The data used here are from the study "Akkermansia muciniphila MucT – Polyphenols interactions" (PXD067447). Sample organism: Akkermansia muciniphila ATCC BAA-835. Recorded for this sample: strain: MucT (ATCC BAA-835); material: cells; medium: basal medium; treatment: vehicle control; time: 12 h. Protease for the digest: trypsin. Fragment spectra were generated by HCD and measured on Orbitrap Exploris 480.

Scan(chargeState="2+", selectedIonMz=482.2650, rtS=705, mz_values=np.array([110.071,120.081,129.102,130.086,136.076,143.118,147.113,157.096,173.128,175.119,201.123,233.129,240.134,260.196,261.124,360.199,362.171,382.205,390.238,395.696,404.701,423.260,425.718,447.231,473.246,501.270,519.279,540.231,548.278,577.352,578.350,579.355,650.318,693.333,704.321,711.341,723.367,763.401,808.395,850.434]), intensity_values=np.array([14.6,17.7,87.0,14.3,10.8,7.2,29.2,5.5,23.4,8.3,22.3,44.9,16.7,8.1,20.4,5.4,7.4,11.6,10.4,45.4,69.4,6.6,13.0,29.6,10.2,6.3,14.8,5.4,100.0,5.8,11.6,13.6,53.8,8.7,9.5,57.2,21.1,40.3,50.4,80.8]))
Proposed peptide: ISIMEKDK 0.99
PTMs: none
Theoretical neutral mass: 962.5107 Da
Bonds covered: 6 of 7
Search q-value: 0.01
Taxon: Akkermansia muciniphila
Order taken from the database: K6-D7
Fragment assignments:
129.102	y1-H2O
850.434	y7
650.318	y5
763.401	y6
147.113	y1
173.128	a2
201.123	b2
519.279	y4
130.086	y1-NH3
425.718	y7++
382.205	y6++
390.238	y3
501.270	y4-H2O